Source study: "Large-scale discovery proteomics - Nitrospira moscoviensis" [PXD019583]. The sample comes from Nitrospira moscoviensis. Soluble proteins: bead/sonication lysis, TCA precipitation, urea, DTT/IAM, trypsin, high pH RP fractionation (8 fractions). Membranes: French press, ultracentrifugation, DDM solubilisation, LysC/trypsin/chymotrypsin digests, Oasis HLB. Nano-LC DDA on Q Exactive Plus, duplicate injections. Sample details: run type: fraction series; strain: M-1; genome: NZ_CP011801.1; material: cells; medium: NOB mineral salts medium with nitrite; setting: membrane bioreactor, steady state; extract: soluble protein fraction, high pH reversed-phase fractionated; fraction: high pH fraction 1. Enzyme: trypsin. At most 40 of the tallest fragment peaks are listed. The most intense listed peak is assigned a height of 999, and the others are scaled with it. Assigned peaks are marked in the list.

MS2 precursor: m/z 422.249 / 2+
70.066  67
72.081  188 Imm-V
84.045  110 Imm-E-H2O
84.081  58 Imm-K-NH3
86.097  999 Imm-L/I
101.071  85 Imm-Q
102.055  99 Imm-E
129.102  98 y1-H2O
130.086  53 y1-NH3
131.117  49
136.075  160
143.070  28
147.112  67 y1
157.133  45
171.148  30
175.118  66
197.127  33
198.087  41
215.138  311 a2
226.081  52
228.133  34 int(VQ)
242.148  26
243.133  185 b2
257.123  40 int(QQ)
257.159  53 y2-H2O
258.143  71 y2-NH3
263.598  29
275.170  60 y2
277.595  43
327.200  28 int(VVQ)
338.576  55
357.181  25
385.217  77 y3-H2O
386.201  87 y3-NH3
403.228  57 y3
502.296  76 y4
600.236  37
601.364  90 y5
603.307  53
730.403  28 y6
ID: LEVVQQK - 99%
Mods: none
Formula: C37H66N10O12
Matched intensity: 78%
Cleavages seen: 6 of 6
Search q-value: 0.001